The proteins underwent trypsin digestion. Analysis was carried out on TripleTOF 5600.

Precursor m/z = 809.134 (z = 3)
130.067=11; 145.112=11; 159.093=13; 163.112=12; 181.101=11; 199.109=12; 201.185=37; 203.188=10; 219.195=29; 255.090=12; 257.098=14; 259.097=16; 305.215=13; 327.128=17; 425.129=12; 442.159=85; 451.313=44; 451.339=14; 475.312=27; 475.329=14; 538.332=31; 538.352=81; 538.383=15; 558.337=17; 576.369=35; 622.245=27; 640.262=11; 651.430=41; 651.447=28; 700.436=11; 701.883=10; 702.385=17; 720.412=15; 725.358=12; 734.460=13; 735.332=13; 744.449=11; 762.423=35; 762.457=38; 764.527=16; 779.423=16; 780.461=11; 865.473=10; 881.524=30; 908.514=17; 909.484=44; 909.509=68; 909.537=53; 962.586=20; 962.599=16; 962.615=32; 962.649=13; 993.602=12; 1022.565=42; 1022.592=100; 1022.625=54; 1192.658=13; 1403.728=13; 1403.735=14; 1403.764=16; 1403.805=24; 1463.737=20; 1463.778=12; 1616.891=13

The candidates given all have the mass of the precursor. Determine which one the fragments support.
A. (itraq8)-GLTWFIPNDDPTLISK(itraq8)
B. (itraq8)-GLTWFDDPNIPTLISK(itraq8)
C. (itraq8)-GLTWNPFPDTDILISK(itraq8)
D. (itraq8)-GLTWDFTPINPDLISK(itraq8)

(A)
Matches (b and y ions) = 14 for A, 10 for B, 7 for C and 7 for D.

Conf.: near certain
Ion assignments: imm. W = 159.093 | internal-PND = 327.128 | y1 = 451.313 | b2 = 475.312 | y2 = 538.352 | b3 = 576.369 | y3 = 651.430 | y10²⁺ = 702.385 | b4-H2O = 744.449 | b4 = 762.457 | y4 = 764.527 | b5 = 909.509 | y6 = 962.615 | b6 = 1022.592 | y8 = 1192.658 | y10 = 1403.764 | b10 = 1463.737